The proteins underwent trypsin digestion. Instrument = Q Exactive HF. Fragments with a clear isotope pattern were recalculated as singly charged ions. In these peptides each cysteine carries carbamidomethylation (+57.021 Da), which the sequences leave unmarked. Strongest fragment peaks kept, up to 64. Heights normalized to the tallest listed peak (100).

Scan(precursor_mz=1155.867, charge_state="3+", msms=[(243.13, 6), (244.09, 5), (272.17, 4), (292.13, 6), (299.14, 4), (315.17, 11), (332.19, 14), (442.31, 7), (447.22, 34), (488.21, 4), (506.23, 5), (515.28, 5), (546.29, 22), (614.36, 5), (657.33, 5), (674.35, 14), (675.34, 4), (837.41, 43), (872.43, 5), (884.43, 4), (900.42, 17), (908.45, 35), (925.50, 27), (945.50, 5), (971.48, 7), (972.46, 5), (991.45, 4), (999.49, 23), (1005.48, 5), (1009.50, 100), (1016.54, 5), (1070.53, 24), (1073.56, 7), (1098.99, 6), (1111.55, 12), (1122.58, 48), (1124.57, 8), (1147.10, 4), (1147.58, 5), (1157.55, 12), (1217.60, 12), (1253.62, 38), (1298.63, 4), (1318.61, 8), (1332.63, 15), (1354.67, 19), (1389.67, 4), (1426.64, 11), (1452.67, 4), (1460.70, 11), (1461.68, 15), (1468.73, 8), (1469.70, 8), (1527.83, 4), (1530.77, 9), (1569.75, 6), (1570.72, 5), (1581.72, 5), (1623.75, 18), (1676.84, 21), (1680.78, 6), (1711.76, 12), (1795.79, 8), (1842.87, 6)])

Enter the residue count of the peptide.
It contains 32 residues.

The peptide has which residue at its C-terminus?
That is lysine (K).

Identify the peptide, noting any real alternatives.
VSFDGVTGHVAFDQYGDTTNTMITAYQVDQGK - 99%

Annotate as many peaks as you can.
1009.50 -> y9, 1122.58 -> y10, 837.41 -> y7, 1253.62 -> y11, 908.45 -> y8, 447.22 -> y4, 1070.53 -> b11, 999.49 -> b10, 546.29 -> y5, 1354.67 -> y12, 1623.75 -> b15, 900.42 -> b9, 1332.63 -> b13, 674.35 -> y6, 332.19 -> y3, 1217.60 -> b12, 1460.70 -> b14, 315.17 -> y3-NH3, 1795.79 -> b17, 1468.73 -> y13, 292.13 -> internal-QY, 1569.75 -> y14, 1680.78 -> b16, 1842.87 -> y17, 244.09 -> internal-DQ, 657.33 -> y6-NH3, 506.23 -> b5, 872.43 -> a9, 488.21 -> b5-H2O, 884.43 -> y16-H2O++

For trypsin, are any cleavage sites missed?
Missed sites: 0.